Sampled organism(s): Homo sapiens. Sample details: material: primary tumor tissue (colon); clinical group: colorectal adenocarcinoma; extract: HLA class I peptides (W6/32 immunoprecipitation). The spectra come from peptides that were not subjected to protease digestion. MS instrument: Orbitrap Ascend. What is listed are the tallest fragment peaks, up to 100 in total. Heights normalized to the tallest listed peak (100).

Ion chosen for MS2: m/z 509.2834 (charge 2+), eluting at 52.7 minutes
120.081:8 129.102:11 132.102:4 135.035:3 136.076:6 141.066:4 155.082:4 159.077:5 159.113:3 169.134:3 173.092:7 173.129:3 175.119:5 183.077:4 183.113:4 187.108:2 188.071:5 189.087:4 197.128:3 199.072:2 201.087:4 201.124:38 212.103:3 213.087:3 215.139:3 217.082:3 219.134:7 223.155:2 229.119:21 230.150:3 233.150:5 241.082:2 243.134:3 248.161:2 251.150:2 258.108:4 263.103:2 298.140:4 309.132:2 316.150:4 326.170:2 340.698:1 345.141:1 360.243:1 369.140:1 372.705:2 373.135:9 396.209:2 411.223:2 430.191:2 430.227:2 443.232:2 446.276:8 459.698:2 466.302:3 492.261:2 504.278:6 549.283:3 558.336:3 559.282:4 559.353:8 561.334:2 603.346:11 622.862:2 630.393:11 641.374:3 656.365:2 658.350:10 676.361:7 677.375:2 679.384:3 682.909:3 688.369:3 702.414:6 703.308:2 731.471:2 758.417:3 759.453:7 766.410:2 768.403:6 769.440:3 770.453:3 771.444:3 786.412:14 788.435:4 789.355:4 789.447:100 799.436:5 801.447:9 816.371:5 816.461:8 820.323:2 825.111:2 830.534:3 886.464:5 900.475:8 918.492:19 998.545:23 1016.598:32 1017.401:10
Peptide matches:
  VESVVRESL (99%)
Mods: none; Monoisotopic mass: 1016.5502 Da; Precursor mass error: +2.0 ppm; Share of listed intensity explained: 38%; Protein match: Synemin (SYNM, O15061); Species: Homo sapiens
Fragment assignments: 789.447: y7, 201.124: a2, 229.119: b2, 918.492: y8, 603.346: y5, 900.475: y8-H2O, 219.134: y2, 702.414: y6, 504.278: y4, 886.464: b8, 799.436: b7, 132.102: y1, 316.150: b3, 298.140: b3-H2O, 771.444: y7-H2O